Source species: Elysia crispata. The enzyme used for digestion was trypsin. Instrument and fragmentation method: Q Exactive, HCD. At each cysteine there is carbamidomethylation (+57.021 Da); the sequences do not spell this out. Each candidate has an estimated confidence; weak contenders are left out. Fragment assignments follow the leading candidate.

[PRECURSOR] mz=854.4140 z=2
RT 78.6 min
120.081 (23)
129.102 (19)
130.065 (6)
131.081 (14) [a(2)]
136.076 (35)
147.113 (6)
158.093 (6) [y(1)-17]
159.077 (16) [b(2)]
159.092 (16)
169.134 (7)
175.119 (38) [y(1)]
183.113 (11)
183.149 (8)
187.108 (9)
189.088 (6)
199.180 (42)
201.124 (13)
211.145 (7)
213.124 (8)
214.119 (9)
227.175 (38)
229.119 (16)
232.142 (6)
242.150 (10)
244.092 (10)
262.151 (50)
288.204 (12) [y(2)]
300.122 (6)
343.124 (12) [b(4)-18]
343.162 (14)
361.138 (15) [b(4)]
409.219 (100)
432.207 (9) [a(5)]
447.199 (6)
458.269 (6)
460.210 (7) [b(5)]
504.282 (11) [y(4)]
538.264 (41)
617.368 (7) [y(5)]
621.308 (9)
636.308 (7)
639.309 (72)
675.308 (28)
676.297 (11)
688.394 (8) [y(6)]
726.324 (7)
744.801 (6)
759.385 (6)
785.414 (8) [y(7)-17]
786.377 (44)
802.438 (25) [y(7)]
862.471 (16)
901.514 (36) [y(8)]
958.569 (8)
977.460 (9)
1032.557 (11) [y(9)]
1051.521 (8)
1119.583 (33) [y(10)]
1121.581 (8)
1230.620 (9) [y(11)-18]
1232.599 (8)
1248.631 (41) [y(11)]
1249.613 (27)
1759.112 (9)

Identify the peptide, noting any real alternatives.
SASDVESMVNALSELR (99%)

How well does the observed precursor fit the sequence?
Against the calculated m/z of 854.4145, the error is -0.6 ppm.

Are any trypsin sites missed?
Zero missed sites.

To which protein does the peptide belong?
Vinculin (RRG08_032608, A0AAE1CQK5), residues 323 to 338.